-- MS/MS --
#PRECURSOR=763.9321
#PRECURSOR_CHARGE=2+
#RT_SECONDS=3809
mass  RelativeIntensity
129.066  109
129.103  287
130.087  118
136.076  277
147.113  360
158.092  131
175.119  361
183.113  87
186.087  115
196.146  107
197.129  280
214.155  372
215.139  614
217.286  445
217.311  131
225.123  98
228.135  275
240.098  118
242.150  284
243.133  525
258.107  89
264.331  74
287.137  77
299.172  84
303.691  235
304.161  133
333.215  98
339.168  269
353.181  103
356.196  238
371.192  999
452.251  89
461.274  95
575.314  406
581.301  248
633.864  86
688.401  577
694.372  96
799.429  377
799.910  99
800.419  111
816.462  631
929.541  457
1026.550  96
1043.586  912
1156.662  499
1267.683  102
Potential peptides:
1) LEQINLQLNQSVK - almost certain, 99%
Share of listed intensity explained: 74% | Backbone bonds with an ion: 10 of 12 | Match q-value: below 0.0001 | Protein match: DNA recombination protein RmuC (rmuC, A0AAX1K0M4) | Neutral mass: 1525.850 Da
Peak labels: {"147.113": "y1", "333.215": "y3", "461.274": "y4", "575.314": "y5", "688.401": "y6", "816.462": "y7", "929.541": "y8", "1043.586": "y9", "1156.662": "y10", "243.133": "b2", "371.192": "b3", "129.103": "y1-H2O", "130.087": "y1-NH3", "799.429": "y7-NH3", "1026.550": "y9-NH3", "1267.683": "y11-NH3", "633.864": "y11-H2O++", "225.123": "b2-H2O", "353.181": "b3-H2O", "581.301": "b5-NH3", "694.372": "b6-NH3", "215.139": "a2", "214.155": "internal QI-CO", "228.135": "internal IN", "240.098": "internal EQ-H2O", "242.150": "internal QI", "258.107": "internal EQ", "356.196": "internal QIN"}

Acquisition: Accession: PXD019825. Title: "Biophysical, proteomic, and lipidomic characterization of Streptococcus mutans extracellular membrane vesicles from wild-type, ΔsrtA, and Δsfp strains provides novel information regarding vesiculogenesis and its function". Derived from Streptococcus mutans serotype C. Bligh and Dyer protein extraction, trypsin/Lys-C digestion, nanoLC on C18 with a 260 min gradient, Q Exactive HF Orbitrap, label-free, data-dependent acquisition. Sample conditions: material: cytoplasmic membrane; medium: Terleckyj defined medium; genotype: wild type. The peptides result from digestion with trypsin. Note that the instrument was Q Exactive HF.